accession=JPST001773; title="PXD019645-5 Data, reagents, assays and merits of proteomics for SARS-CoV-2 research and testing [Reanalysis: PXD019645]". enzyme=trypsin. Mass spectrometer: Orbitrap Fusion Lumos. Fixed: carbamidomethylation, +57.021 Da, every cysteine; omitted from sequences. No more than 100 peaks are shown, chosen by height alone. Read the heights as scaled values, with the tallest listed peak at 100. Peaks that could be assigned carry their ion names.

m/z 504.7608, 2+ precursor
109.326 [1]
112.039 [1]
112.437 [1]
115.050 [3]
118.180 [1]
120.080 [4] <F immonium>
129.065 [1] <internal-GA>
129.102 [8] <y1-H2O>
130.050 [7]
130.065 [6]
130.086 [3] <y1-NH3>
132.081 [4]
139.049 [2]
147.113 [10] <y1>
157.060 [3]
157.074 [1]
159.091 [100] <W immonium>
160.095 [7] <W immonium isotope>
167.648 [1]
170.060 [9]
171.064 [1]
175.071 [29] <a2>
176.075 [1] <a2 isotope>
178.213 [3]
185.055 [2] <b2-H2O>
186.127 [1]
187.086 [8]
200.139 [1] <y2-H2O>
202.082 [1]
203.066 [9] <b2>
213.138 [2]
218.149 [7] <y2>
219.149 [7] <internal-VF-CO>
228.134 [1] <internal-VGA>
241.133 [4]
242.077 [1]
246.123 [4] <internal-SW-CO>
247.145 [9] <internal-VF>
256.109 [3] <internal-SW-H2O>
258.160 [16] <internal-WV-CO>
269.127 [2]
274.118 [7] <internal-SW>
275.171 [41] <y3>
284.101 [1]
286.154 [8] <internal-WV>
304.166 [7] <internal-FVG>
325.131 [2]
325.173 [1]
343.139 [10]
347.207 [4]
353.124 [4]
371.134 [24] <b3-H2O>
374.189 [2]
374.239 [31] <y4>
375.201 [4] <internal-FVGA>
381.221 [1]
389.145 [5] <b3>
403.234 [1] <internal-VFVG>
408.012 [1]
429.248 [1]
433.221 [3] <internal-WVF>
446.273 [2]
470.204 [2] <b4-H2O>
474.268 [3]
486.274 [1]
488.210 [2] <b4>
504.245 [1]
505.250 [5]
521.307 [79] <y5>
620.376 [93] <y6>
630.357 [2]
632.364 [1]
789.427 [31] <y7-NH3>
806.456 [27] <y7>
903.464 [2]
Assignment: DSWVFVGAK
Estimated probability: 99%
Mods: none | Molecular formula: C48H69N11O13 | Theoretical neutral mass: 1007.5076 Da | Precursor error: -0.6 ppm | Explained intensity: 85% | Bonds covered: 7 of 8 | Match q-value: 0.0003